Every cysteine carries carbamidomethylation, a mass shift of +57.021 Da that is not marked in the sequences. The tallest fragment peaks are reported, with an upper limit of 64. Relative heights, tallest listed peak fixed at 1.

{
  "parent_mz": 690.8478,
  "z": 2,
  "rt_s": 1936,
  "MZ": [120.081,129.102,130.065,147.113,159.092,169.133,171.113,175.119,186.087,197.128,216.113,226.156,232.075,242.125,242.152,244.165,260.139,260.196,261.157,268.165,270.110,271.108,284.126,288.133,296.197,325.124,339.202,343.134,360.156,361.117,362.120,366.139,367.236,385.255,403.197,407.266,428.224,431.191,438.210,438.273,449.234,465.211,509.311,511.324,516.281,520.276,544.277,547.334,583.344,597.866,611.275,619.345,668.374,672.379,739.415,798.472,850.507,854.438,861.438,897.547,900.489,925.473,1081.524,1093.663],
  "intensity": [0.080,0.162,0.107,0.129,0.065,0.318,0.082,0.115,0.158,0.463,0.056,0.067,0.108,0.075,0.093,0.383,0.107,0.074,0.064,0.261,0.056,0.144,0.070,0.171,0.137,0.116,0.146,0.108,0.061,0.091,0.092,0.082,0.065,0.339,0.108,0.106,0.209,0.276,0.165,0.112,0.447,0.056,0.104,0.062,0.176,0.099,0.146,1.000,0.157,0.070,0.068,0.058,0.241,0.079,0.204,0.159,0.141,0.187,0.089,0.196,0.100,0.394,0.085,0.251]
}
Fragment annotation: y1 at 175.119, y3 at 385.255, y6 at 668.374, y7 at 739.415, y8 at 854.438, y9 at 925.473, b6 at 343.134, b6-H2O at 325.124, b7-H2O at 438.210
Ranked matches:
- GGGGGGIADAPADPLR (strong, 90%)
Mods: none | Chemical formula: C57H93N19O21 | Monoisotopic mass: 1379.6793 Da | Precursor mass error: +1.2 ppm | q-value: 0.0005

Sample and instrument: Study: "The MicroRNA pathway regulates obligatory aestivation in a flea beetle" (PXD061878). Sample from Psylliodes chrysocephalus. Sample details: material: whole body, adult females (pool of 4). The digestion used trypsin. MS instrument: Q Exactive | fragmentation: HCD.